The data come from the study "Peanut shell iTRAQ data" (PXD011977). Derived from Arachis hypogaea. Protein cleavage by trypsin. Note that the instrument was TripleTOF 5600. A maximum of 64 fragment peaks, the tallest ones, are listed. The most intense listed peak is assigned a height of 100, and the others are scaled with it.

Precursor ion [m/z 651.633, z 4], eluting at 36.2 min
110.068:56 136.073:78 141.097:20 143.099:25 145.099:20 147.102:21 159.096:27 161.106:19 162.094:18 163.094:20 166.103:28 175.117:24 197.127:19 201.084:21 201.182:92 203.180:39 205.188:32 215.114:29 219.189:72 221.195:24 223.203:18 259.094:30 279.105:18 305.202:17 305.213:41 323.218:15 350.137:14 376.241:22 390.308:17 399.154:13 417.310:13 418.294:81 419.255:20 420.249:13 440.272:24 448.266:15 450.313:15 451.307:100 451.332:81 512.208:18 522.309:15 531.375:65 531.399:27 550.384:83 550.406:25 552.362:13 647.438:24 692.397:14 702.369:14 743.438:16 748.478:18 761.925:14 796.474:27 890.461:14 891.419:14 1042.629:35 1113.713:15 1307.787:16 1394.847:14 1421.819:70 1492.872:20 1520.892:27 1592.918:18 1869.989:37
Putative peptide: (itraq8)-ILPVTVDAHGNVAYDAIVK(itraq8)
Chance of being right: 99%
Other contenders: -
Chemical formula: C105[13C]14H195N29[15N]2O33 | Intensity explained: 31% | Bonds covered: 9 of 18 | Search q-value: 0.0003 | Precursor neutral mass: 2602.503 Da
Peaks accounted for:
136.073 → Y immonium
305.213 → whole tag
390.308 → a1
418.294 → b1
531.375 → b2
550.384 → y2
796.474 → b13++
1042.629 → b7
1307.787 → b10
1421.819 → b11
1492.872 → a12
1520.892 → b12
1869.989 → b15